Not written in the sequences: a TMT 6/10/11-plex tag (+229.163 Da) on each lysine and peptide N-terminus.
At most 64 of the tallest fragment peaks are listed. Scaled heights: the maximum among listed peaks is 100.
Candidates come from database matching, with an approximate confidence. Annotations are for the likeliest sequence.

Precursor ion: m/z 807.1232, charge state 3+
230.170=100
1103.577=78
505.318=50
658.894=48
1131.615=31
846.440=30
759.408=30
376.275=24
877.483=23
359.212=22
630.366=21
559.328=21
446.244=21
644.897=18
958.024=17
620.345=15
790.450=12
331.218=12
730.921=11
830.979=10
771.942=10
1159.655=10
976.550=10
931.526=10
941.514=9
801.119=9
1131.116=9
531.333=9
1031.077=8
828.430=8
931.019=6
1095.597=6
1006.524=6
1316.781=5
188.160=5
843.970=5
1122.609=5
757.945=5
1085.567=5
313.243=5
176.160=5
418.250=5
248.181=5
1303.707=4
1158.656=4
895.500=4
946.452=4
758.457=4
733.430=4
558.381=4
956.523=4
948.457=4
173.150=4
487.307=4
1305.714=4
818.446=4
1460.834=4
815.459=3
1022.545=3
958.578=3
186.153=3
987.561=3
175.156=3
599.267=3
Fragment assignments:
230.170: tag ion
1103.577: y8
505.318: y2
658.894: b8++
846.440: b6
759.408: b5
376.275: y1
877.483: y6
359.212: b1
630.366: b4
559.328: b3
446.244: b2
958.024: b14++
620.345: y3
790.450: y5
331.218: a1
730.921: y9++
830.979: y11++
771.942: b10++
931.526: y13++ M+1
941.514: b7-H2O
801.119: precursor-H2O+++
531.333: a3
1031.077: y15++
828.430: b6-H2O
931.019: y13++
1006.524: y7
1316.781: b8
843.970: b12++
1085.567: y8-H2O
418.250: a2
895.500: y12++
733.430: y4
558.381: int(SIK)
487.307: y2-H2O
818.446: a6
1460.834: y9
815.459: b11++
1022.545: b15++
987.561: y14++
599.267: int(PESGID)
Proposed peptide: ESLAESIKPESGIDEK
Probability correct: 99%
Calculated monoisotopic mass: 2418.3462 Da; Precursor mass error: +0.6 ppm; Cleavages seen: 15 of 15; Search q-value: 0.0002; Protein match: Microtubule-associated protein futsch (futsch, Q9W596); Location: 1607-1622

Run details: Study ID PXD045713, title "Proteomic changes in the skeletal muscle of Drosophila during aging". organism=Drosophila melanogaster. Recorded for this sample: run type: fraction series; strain: w1118; material: thorax (skeletal muscle), male; mixed conditions: age 1 week and 8 weeks; fraction: 9. The digesting enzyme was trypsin. Note that the data were acquired on Orbitrap Fusion with HCD fragmentation.